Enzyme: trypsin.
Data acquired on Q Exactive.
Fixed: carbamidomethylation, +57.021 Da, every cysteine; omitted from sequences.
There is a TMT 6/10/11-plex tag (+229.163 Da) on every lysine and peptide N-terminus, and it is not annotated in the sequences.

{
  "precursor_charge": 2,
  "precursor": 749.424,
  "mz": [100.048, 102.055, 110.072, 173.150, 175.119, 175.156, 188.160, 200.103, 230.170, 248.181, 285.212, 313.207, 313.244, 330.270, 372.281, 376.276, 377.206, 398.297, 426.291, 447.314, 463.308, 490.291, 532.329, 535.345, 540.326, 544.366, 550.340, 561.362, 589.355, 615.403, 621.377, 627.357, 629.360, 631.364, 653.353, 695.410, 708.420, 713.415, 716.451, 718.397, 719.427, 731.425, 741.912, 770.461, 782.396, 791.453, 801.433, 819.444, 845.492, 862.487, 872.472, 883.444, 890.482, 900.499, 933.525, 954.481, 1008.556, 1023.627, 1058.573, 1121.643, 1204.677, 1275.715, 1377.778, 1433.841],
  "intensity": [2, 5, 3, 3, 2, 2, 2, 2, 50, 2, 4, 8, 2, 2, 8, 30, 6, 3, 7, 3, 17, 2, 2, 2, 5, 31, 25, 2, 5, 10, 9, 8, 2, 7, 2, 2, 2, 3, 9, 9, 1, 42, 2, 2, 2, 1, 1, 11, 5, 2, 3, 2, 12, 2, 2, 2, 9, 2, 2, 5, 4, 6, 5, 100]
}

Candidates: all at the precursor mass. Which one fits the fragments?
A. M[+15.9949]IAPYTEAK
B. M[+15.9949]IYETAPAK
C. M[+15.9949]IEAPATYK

M[+15.9949]IYETAPAK, candidate B. Looking at matched b and y ions, we get 6 for A, 14 for B and 5 for C.

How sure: high
Fragment ions: 102.055 -> Imm-E, 230.170 -> intact tag, 376.276 -> y1, 377.206 -> b1, 426.291 -> b2-CH4SO, 447.314 -> y2, 490.291 -> b2, 544.366 -> y3, 589.355 -> b3-CH4SO, 615.403 -> y4, 653.353 -> b3, 716.451 -> y5, 718.397 -> b4-CH4SO, 782.396 -> b4, 819.444 -> b5-CH4SO, 845.492 -> y6, 883.444 -> b5, 890.482 -> b6-CH4SO, 954.481 -> b6, 1008.556 -> y7, 1058.573 -> b8-CH4SO, 1121.643 -> y8